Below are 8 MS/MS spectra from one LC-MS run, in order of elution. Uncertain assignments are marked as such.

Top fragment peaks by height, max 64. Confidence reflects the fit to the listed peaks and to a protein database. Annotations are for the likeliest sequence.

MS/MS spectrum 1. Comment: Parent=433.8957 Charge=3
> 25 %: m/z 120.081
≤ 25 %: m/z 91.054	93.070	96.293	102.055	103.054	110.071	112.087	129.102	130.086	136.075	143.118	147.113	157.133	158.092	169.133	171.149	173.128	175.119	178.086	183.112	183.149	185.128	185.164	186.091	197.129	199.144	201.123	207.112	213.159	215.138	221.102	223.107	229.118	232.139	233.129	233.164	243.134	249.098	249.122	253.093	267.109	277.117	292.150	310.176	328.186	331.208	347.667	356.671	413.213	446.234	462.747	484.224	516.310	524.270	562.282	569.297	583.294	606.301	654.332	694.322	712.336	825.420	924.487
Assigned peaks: y1 = 175.12 | y3 = 331.21 | y4 = 446.23 | y5 = 583.29 | y5(2+) = 292.15 | y6 = 712.34 | y6(2+) = 356.67 | y7 = 825.42 | y7(2+) = 413.21 | y8 = 924.49 | y8(2+) = 462.75 | b2 = 277.12 | y1-17 = 158.09 | y6-18 = 694.32 | y6-18(2+) = 347.67 | a2 = 249.12 | int(VV-28) = 171.15 | int(VL-28) = 185.16 | int(VV) = 199.14 | int(EV-28) = 201.12 | int(VL) = 213.16 | int(LE-28) = 215.14 | int(EV) = 229.12 | int(LE) = 243.13 | int(EH-18) = 249.10 | int(HN(deam)) = 253.09 | int(EH) = 267.11 | int(EVV-18) = 310.18 | int(EVV) = 328.19 | imm E = 102.06 | imm H = 110.07 | imm R-17 = 112.09 | imm F = 120.08
Peptide matches:
* FEVVLEHN(deam)GVR: 0.99
Calculated monoisotopic mass: 1298.6619 Da
Mass error: +2.6 ppm
Share of listed intensity explained: 80%
Bond coverage: 8 of 10
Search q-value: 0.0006
Residues the ladder does not order: F1-E2, G9-V10

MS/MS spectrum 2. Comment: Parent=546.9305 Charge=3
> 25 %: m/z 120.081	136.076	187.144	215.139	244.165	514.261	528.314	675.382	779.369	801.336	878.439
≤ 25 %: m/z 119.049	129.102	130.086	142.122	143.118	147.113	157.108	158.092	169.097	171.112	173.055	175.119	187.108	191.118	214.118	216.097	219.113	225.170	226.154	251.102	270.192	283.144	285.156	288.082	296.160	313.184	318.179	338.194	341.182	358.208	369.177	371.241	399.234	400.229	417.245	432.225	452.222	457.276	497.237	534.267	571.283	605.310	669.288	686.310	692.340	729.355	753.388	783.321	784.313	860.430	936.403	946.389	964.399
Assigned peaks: y1 = 147.11 | y2 = 244.17 | y3 = 358.21 | y4 = 457.28 | y5 = 528.31 | y6 = 675.38 | y6(2+) = 338.19 | b2 = 270.19 | b3 = 399.23 | b4 = 514.26 | b5 = 571.28 | b6 = 686.31 | b7 = 801.34 | b8 = 964.40 | y1-18 = 129.10 | y1-17 = 130.09 | y2-18 = 226.15 | y3-17 = 341.18 | b3-18(2+) = 191.12 | b4-17 = 497.24 | b6-17 = 669.29 | b7-18 = 783.32 | b7-17 = 784.31 | b8-18 = 946.39 | a3 = 371.24 | a8 = 936.40 | int(AV-28) = 143.12 | int(AV) = 171.11 | int(N(deam)G) = 173.06 | int(VN) = 214.12 | int(FA) = 219.11 | int(AVN) = 285.16 | int(N(deam)GD) = 288.08 | int(FAV) = 318.18 | int(FAVN) = 432.23 | imm F = 120.08 | imm Y = 136.08
Peptide matches:
* RLEN(deam)GDDYFAVNPK: 0.99
Calculated monoisotopic mass: 1637.7686 Da
Mass error: +0.7 ppm
Share of listed intensity explained: 70%
Bond coverage: 12 of 13
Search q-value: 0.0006
Residues the ladder does not order: R1-L2

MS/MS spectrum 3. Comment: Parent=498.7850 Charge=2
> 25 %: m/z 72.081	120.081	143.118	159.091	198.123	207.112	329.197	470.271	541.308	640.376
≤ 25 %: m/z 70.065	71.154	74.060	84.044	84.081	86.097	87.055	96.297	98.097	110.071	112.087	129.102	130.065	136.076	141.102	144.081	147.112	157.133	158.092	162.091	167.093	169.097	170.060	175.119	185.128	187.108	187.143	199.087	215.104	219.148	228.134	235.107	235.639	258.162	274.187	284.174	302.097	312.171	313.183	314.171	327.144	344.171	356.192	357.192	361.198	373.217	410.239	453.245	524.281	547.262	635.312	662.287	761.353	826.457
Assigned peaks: y1 = 175.12 | y3 = 373.22 | y4 = 470.27 | y4(2+) = 235.64 | y5 = 541.31 | y6 = 640.38 | y7 = 826.46 | b2 = 357.19 | y1-17 = 158.09 | y3-17 = 356.19 | y4-17 = 453.25 | y5-17 = 524.28 | a1 = 143.12 | a2 = 329.20 | int(AP-28) = 141.10 | int(AP) = 169.10 | imm P = 70.07 | imm V = 72.08 | imm T = 74.06 | imm L/I = 86.10 | imm R-17 = 112.09 | imm W = 159.09
Peptide matches:
* (cam)-LWVAPPTR: 0.90
Calculated monoisotopic mass: 995.5553 Da
Mass error: +0.2 ppm
Share of listed intensity explained: 50%
Bond coverage: 6 of 7
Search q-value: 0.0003
Residues the ladder does not order: P6-T7

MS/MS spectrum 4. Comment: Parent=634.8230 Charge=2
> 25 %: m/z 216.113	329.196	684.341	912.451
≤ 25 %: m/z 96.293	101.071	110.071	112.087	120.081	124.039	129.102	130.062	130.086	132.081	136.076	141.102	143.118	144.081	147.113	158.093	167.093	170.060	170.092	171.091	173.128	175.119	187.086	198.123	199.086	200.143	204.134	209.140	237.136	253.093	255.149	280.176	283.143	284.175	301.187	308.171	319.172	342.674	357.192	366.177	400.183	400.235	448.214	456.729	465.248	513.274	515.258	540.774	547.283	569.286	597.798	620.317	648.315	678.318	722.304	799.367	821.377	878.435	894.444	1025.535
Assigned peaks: y1 = 175.12 | y3 = 319.17 | y4 = 448.21 | y5 = 547.28 | y6 = 684.34 | y6(2+) = 342.67 | y7 = 799.37 | y8 = 912.45 | y8(2+) = 456.73 | y9 = 1025.54 | y9(2+) = 513.27 | b2 = 357.19 | y1-17 = 158.09 | y8-18 = 894.44 | a1 = 216.11 | a2 = 329.20 | int(HV-28) = 209.14 | int(HV) = 237.14 | int(DH) = 253.09 | int(LDH) = 366.18 | int(LDHV) = 465.25 | imm H = 110.07 | imm R-17 = 112.09
Peptide matches:
* (cam)-WILDHVEGSR: 0.90
Calculated monoisotopic mass: 1267.6309 Da
Mass error: +0.4 ppm
Share of listed intensity explained: 60%
Bond coverage: 8 of 9
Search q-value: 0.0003
Residues the ladder does not order: G8-S9

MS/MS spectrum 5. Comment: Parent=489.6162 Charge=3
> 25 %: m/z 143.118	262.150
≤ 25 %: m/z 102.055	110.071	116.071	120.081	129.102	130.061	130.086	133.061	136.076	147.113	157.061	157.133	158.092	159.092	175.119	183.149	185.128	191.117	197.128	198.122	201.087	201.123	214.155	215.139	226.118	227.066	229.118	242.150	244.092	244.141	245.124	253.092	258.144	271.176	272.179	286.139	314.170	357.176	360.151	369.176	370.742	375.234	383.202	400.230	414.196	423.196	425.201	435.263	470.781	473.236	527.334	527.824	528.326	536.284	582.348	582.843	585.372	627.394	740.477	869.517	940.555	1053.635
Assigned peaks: y1 = 175.12 | y3 = 400.23 | y4 = 528.33 | y5 = 627.39 | y6 = 740.48 | y6(2+) = 370.74 | y7 = 869.52 | y7(2+) = 435.26 | y8 = 940.56 | y8(2+) = 470.78 | y9 = 1053.64 | b2 = 286.14 | b3 = 414.20 | y1-17 = 158.09 | y3-17 = 383.20 | y10-18(2+) = 582.35 | a1 = 143.12 | a2 = 258.14 | int(LAE) = 314.17 | int(DQL) = 357.18 | imm E = 102.06
Peptide matches:
* (cam)-LDQLAEIVKPQR: 0.70

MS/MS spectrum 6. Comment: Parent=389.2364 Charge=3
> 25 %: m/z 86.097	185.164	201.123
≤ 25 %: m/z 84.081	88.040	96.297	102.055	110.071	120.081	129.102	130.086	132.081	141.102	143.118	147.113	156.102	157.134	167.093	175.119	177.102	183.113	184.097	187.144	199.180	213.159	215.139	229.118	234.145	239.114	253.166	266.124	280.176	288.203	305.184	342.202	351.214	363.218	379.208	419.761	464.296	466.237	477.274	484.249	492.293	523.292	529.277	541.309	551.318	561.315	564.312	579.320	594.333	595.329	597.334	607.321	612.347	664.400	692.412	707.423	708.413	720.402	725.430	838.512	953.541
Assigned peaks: y1 = 147.11 | y2 = 234.15 | y4 = 541.31 | y5 = 612.35 | y6 = 725.43 | y6(2+) = 363.22 | y7 = 838.51 | y7(2+) = 419.76 | y7(3+) = 280.18 | y8 = 953.54 | y8(2+) = 477.27 | b2 = 213.16 | y1-18 = 129.10 | y1-17 = 130.09 | y5-18 = 594.33 | y6-18 = 707.42 | a2 = 185.16 | int(IS-18) = 183.11 | int(IS) = 201.12 | int(LD) = 229.12 | int(AH(cam)) = 266.12 | int(LDL) = 342.20 | int(IAH(cam)) = 379.21 | int(AH(cam)IS) = 466.24 | int(LIAH(cam)) = 492.29 | imm K-17 = 84.08 | imm L/I = 86.10 | imm D = 88.04 | imm H = 110.07
Peptide matches:
* VLDLIAH(cam)ISK: 0.75

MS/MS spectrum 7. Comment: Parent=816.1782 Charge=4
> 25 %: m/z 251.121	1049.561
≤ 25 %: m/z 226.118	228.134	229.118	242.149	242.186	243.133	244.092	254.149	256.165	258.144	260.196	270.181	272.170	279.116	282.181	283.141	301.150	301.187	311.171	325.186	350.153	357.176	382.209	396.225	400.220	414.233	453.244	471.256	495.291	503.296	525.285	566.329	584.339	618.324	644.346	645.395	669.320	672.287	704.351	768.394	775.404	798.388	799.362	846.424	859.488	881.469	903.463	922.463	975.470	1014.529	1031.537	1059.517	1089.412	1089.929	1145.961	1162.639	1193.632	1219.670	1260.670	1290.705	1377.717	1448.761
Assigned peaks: y2 = 260.20 | y6 = 645.40 | y8 = 859.49 | y22(2+) = 1193.63 | b2 = 279.12 | b3 = 350.15 | y2-18 = 242.19 | y24-18(2+) = 1290.71 | a2 = 251.12
Peptide matches:
* FMALGSGVIIDADKGYVVTN(deam)NHVVDNATVIK: 0.20
* FMALGSGVIIDADKGYVVTNN(deam)HVVDNATVIK: 0.20
* FMALGSGVIIDADKGYVVTNNHVVDNATVIK picked at isotope +1: 0.10

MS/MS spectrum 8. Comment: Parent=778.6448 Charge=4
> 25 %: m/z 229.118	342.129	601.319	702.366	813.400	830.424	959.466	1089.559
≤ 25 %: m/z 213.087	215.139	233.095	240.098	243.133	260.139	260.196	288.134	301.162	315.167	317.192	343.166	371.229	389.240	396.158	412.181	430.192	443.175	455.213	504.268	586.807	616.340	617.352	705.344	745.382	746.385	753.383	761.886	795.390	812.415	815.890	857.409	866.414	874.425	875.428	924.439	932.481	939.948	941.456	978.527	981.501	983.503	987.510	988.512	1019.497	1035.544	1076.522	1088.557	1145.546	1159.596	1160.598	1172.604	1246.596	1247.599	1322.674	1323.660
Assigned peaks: y2 = 260.20 | y3 = 389.24 | y4 = 504.27 | y5 = 601.32 | y5(2+) = 301.16 | y6 = 702.37 | y7 = 830.42 | y8 = 959.47 | y9 = 1145.55 | y10 = 1246.60 | b2 = 229.12 | b4 = 430.19 | b9 = 981.50 | b11 = 1247.60 | b16(2+) = 932.48 | y3-18 = 371.23 | y7-18 = 812.42 | y7-17 = 813.40 | y8-18 = 941.46 | b4-18 = 412.18 | a3 = 315.17 | int(PD) = 213.09 | int(LT) = 215.14 | int(EL) = 243.13 | int(TW-28) = 260.14 | int(TW) = 288.13 | int(PDE) = 342.13 | int(TPDE) = 443.18 | int(PDEL) = 455.21
Peptide matches:
* DINSLTSHLHEKDFLLTWEQTPDELK picked at isotope +2: 0.99
Calculated monoisotopic mass: 3108.5404 Da
Share of listed intensity explained: 59%
Bond coverage: 13 of 25
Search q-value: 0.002
Residues the ladder does not order: D1-I2, N3-S4, L5-L9, H10-E11, K12-L16, L25-K26

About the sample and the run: The sample was sourced from Escherichia coli. The peptides result from digestion with trypsin. Instrument = Q Exactive; fragmentation = HCD.